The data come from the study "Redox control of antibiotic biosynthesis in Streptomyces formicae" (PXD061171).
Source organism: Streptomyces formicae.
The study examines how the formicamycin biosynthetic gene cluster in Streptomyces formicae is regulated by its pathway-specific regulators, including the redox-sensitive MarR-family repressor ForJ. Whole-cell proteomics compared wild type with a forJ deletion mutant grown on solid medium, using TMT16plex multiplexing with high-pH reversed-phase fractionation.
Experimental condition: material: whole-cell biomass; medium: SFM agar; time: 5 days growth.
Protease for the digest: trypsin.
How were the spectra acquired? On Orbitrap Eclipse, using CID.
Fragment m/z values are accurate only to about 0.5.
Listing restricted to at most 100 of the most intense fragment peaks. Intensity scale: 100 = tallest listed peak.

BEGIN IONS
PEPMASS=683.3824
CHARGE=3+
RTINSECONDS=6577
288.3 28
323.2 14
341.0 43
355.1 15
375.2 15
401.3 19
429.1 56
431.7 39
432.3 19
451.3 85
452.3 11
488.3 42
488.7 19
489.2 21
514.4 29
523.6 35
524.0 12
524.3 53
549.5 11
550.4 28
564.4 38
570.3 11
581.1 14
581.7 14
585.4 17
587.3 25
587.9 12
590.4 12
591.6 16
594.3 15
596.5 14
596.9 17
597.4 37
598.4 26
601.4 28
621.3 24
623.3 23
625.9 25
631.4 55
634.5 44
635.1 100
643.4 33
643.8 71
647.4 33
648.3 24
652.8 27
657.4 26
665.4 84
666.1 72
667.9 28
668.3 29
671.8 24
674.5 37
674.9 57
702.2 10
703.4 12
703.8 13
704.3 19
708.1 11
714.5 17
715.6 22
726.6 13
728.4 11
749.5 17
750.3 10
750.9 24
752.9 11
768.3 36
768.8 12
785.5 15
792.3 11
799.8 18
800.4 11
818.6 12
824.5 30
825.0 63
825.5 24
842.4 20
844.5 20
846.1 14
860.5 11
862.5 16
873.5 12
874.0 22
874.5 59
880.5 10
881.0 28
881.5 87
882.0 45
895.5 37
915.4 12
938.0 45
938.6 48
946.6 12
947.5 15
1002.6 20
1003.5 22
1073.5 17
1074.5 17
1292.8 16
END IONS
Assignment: (+304.21)-C(+57.02)AAAALLAC(+57.02)GAAELLLR [0.90]
Precursor mass error: +0.5 ppm
Intensity explained: 15%
Backbone bonds with an ion: 11 of 16
Protein: Adenosylcobinamide-GDP ribazoletransferase (cobS, A0A291Q625)
Species: Streptomyces formicae
Neutral mass: 2047.125 Da
What each peak is: 768.3 b13++, 523.6 b8++, 643.4 y5, 824.5 b14++, 514.4 y4, 667.9 b11++, 288.3 y2, 881.0 b15++, 842.4 y8, 1002.6 y9, 844.5 b6-H2O, 401.3 y3, 749.5 b5, 1073.5 y10, 714.5 y6, 862.5 b6, 785.5 y7, 703.4 b12++